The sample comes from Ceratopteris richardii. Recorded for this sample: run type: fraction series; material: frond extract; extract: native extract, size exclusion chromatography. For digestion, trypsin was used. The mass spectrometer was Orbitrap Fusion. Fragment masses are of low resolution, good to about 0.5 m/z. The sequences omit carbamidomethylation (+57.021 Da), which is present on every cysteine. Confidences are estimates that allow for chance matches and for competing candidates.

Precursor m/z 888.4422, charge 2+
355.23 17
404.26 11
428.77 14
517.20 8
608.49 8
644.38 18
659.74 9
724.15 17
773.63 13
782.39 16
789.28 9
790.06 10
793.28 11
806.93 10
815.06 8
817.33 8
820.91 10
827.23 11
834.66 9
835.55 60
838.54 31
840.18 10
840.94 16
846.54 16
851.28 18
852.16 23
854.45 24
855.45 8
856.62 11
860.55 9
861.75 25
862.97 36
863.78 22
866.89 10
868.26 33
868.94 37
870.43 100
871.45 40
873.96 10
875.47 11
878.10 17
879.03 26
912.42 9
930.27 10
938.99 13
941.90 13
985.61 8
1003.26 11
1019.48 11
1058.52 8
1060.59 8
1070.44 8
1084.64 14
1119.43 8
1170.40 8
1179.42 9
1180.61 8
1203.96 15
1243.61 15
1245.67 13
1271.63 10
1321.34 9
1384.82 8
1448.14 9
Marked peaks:
y3 +TQR: 404.26
y4 +L: 517.20
y7 +NSA: 789.28
y9 +TE: 1019.48
y14(2+): 782.39
b11-18: 1170.40
Call: VILDDNSTENSALTQR
Probability correct: 0.90
Calculated mass: 1774.8697 Da
Mass error: +0.1 ppm
Intensity explained: 6%
Backbone bonds with an ion: 5 of 15
Protein: EamA domain-containing protein (KP509_36G015500, A0A8T2QB25)